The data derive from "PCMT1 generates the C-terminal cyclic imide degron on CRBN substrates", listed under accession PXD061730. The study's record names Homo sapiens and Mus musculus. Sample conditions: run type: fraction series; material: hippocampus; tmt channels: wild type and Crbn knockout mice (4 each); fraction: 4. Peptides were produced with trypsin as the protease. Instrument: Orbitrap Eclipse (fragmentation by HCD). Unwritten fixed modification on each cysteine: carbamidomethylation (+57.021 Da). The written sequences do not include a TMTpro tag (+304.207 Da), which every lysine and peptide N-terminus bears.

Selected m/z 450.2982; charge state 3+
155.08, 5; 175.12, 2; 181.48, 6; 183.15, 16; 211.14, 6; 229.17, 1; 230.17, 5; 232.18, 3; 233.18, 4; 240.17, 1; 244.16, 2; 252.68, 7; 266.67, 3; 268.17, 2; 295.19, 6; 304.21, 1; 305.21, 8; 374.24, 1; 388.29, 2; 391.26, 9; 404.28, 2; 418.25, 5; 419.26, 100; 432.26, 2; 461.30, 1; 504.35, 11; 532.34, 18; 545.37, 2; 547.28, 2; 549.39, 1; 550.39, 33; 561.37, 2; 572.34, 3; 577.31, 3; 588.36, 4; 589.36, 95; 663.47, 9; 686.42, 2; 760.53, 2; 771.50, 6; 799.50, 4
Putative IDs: {"NIGPLVK": "secure"}
Formula: C50[13C]14H111N11[15N]4O15
Calculated monoisotopic mass: 1347.8735 Da
Explained intensity: 83%
Precursor neutral mass: 1347.873 Da
Residues whose order the peaks leave open: V6-K7
Peak assignments: b1 419.26 | b3 589.36 | y2 550.39 | b2 532.34 | int(PL-CO) 183.15 | a2 504.35 | a1 391.26 | y3 663.47 | whole tag 305.21 | int(PL) 211.14 | a5 771.50 | int(GP) 155.08 | b5 799.50 | b3-NH3 572.34 | b4 686.42 | y4 760.53 | a3 561.37 | int(IGP) 268.17